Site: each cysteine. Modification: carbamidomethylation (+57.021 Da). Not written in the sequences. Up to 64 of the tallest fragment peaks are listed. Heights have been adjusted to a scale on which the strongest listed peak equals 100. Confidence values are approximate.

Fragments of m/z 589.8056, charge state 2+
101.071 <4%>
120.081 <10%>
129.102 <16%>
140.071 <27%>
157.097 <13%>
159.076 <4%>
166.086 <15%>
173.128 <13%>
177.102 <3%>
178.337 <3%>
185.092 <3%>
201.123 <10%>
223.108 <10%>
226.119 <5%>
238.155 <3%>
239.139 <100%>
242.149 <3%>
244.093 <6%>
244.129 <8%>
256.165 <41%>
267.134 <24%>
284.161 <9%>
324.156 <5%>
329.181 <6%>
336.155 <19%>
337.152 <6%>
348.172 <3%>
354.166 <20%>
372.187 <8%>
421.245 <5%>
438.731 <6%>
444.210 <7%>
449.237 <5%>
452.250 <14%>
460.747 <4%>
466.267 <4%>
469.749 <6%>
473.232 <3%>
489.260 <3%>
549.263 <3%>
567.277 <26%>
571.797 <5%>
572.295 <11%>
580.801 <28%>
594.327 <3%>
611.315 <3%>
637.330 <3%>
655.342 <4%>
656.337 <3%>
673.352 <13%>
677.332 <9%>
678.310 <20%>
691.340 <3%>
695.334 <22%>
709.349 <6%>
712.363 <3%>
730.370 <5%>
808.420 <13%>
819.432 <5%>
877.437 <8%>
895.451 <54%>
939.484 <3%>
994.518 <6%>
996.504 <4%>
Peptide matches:
#1 PSVAPSSTGKTF (0.65)
Neutral mass: 1177.597 Da
Matched peaks: 120.081 [imm(F)], 157.097 [a2], 166.086 [y1], 185.092 [b2], 256.165 [a3], 267.134 [y2], 284.161 [b3], 452.250 [b5], 580.801 [precursor-H2O 2+], 709.349 [b8-H2O], 877.437 [y9-H2O], 895.451 [y9], 994.518 [y10], 996.504 [b11-NH3]

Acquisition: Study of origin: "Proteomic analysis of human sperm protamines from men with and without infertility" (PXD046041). The biological source of the sample is Homo sapiens. Hypotonic sperm lysis, reduction/alkylation, HCl acid extraction and TCA precipitation of protamines; SDS-PAGE protamine 1/2 bands digested with trypsin, chymotrypsin or elastase; nanoLC C18 30 min gradient, Orbitrap Fusion Lumos data-dependent MS/MS. Sample conditions: material: sperm; extract: acid-extracted protamines, gel bands of protamine 1 and 2. Proteins were subjected to digestion with chymotrypsin. Run on Orbitrap Fusion Lumos.